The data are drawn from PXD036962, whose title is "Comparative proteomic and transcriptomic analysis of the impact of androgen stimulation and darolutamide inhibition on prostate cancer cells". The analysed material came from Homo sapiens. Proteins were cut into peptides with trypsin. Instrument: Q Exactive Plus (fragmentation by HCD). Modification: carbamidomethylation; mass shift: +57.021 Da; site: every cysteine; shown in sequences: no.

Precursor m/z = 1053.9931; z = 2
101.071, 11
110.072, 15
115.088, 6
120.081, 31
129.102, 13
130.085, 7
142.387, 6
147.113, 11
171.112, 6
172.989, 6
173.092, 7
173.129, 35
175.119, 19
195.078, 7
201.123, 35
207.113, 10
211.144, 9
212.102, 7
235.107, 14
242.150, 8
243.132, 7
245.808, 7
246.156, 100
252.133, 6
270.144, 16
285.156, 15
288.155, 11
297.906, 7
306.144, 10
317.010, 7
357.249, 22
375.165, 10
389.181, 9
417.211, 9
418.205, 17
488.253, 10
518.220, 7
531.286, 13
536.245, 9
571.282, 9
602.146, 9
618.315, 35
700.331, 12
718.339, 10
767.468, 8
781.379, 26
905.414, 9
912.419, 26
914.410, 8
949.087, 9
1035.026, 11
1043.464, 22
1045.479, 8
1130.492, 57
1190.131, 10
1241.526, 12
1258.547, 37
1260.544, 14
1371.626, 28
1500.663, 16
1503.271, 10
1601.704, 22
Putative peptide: SISFATELQSMMYSLGDAR, high, 99%
Modified residues: none; Formula: C90H143N23O31S2; Cleavages seen: 15 of 18; Source protein: Transcription initiation protein SPT3 homolog (SUPT3H, O75486); Organism: Homo sapiens; Observed mass: 2105.972 Da
Labelled peaks:
imm. Q 101.071
imm. F 120.081
LG internal 171.112
AT internal 173.092
a2 173.129
y1 175.119
b2 201.123
SF-28 internal 207.113
SF internal 235.107
LQ internal 242.150
EL internal 243.132
y2 246.156
b3-18 270.144
b3 288.155
SFA internal 306.144
b4-18 417.211
y4 418.205
b5-18 488.253
y5 531.286
y6 618.315
b7-18 718.339
y7 781.379
y8 912.419
y9 1043.464
p-17(2+) 1045.479
y10 1130.492
y11-17 1241.526
y11 1258.547
y12 1371.626
y13 1500.663
y14 1601.704